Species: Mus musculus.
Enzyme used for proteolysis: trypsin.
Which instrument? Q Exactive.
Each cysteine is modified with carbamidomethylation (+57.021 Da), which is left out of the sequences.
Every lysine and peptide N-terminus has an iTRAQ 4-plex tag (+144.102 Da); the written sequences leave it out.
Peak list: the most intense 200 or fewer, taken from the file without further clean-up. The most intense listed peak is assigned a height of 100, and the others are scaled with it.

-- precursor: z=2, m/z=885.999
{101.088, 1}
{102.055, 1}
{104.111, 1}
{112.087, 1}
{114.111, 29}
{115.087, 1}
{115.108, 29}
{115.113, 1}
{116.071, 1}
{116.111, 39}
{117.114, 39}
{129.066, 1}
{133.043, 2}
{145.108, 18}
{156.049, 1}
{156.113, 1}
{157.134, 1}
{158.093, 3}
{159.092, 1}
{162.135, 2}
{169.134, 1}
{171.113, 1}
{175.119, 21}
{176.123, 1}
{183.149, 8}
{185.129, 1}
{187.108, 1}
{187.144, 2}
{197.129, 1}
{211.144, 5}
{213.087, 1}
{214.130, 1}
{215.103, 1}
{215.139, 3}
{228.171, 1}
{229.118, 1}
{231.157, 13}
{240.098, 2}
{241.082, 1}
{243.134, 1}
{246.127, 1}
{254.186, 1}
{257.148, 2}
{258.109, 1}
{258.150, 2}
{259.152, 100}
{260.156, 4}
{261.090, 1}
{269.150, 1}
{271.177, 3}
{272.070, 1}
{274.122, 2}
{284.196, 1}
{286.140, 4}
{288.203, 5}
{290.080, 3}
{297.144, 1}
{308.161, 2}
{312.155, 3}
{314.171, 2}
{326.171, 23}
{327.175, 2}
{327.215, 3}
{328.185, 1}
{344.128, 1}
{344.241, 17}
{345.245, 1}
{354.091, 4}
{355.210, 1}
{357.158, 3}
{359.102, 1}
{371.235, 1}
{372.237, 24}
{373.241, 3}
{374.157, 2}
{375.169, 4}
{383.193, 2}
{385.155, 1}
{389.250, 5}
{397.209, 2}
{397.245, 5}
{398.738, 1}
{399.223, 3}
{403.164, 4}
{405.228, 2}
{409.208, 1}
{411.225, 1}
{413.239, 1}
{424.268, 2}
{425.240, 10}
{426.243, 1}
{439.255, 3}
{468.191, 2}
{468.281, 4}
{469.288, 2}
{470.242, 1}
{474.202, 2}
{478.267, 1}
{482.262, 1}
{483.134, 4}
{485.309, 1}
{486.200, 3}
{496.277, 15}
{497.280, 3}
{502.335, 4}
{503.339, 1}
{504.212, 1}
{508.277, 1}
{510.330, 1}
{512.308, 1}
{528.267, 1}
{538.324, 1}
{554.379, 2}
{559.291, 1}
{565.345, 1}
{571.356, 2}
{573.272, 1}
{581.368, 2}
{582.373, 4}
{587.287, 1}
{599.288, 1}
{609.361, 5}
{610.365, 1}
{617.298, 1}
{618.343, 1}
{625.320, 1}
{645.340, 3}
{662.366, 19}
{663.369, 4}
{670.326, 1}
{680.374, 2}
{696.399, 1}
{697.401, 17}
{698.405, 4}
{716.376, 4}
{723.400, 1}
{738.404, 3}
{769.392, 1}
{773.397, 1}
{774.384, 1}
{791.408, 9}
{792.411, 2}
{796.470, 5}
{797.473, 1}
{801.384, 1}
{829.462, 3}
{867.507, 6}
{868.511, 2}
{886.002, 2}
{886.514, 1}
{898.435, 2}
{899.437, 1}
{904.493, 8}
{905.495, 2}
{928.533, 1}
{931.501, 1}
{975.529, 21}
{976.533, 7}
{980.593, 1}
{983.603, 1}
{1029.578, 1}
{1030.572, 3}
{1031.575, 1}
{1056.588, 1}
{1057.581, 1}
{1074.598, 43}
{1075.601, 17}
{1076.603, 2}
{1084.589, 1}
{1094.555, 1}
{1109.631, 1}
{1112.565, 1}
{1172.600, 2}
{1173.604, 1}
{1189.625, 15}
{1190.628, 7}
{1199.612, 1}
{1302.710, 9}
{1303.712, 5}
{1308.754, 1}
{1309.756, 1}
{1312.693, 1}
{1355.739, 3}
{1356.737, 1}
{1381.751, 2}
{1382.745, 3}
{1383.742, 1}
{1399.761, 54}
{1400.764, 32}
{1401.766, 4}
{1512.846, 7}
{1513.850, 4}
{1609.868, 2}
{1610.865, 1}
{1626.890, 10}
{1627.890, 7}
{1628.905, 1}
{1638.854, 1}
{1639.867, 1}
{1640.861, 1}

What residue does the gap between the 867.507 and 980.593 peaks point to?
The two peaks differ by 113.086; this matches leucine or isoleucine (L/I), residue mass 113.084.

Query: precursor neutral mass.
In daltons, 1769.983, from (m/z − 1.00728) × 2.

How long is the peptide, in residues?
14 residues in total.

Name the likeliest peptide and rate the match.
NLPLDVAIECLTLR - 99%

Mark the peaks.
102.055	immonium E
112.087	immonium R-NH3
114.111	reporter ion
115.108	reporter ion
115.113	reporter ion
116.111	reporter ion
117.114	reporter ion
133.043	immonium C(cam)
145.108	cleaved tag
157.134	int. AI-CO
158.093	y1-NH3
171.113	int. VA
175.119	y1
176.123	y1 13C
183.149	int. LP-CO
185.129	int. AI
187.108	int. DV-CO
187.144	int. LT-CO
197.129	int. LT-H2O
211.144	int. LP
215.103	int. DV
215.139	int. LT
229.118	int. LD
231.157	a1
243.134	int. IE
246.127	int. CL-CO
259.152	b1
260.156	b1 13C
271.177	y2-NH3
272.070	int. EC-H2O
274.122	int. CL
284.196	int. VAI
286.140	int. DVA
288.203	y2
290.080	int. EC
314.171	int. AIE
326.171	int. PLD
327.175	int. PLD 13C
328.185	int. LDV
344.241	a2
345.245	a2 13C
355.210	b2-NH3
357.158	int. CLT-H2O
372.237	b2
373.241	b2 13C
375.169	int. CLT
385.155	int. IEC-H2O
389.250	y3
399.223	int. LDVA
403.164	int. IEC
413.239	int. VAIE
425.240	int. PLDV
426.243	int. PLDV 13C
439.255	int. LPLD
474.202	int. AIEC
485.309	y4-NH3
496.277	int. PLDVA
497.280	int. PLDVA 13C
502.335	y4
503.339	y4 13C
504.212	int. ECLT
554.379	a4
565.345	b4-NH3
582.373	b4
609.361	int. PLDVAI
610.365	int. PLDVAI 13C
645.340	y5-NH3
662.366	y5
663.369	y5 13C
680.374	b5-NH3
697.401	b5
698.405	b5 13C
773.397	y6-H2O
774.384	y6-NH3
791.408	y6
792.411	y6 13C
796.470	b6
797.473	b6 13C
867.507	b7
868.511	b7 13C
886.002	precursor^2+
904.493	y7
905.495	y7 13C
975.529	y8
976.533	y8 13C
980.593	b8
1056.588	y9-H2O
1074.598	y9
1075.601	y9 13C
1076.603	y9 13C2
1109.631	b9
1172.600	y10-NH3
1173.604	y10-NH3 13C
1189.625	y10
1190.628	y10 13C
1302.710	y11
1303.712	y11 13C
1381.751	y12-H2O
1382.745	b11
1383.742	b11 13C
1399.761	y12
1400.764	y12 13C
1401.766	y12 13C2
1512.846	y13
1513.850	y13 13C

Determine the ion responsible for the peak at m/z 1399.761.
The peak at m/z 1399.761 comes from y12, that is, the last 12 residues (PLDVAIECLTLR), charge 1+.